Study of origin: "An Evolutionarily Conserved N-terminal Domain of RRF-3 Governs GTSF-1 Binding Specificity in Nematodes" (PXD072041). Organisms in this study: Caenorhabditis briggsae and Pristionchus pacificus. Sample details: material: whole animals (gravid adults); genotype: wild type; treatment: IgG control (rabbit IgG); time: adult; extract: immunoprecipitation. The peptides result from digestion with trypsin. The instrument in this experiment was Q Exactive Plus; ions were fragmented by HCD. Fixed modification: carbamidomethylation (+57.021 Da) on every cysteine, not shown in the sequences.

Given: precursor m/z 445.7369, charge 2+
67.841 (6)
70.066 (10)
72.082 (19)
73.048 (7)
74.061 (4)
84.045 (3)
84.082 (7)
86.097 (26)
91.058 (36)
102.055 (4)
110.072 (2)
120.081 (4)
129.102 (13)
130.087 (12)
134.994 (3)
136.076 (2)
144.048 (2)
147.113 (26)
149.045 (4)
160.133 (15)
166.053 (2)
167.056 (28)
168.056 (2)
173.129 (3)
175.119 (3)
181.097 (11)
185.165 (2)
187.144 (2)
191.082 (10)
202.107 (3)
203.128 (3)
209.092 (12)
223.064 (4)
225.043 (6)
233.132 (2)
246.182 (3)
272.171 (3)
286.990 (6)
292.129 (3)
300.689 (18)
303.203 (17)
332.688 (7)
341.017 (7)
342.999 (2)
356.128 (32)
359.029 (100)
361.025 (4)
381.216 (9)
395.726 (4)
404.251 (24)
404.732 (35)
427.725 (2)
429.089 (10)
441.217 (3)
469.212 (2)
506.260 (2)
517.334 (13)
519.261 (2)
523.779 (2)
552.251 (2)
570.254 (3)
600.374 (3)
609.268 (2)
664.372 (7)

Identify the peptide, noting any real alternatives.
#1 EPM(ox)LTGVK [99%]

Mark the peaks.
immonium P 70.07, immonium V 72.08, immonium T 74.06, immonium E-H2O 84.05, immonium K-NH3 84.08, immonium L/I 86.10, a1 102.06, y1-H2O 129.10, y1-NH3 130.09, y1 147.11, b2-H2O 209.09, y2 246.18, y6-CH4SO 2+ 300.69, y3 303.20, y6 2+ 332.69, b3-H2O 356.13, y7 2+ 381.22, y4 404.25, b4-H2O 469.21, y5 517.33, b5-H2O 570.25, y6-CH4SO 600.37, y6 664.37

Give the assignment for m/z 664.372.
Assignment for m/z 664.372: y6, i.e. the last 6 residues (MLTGVK), charge 1+.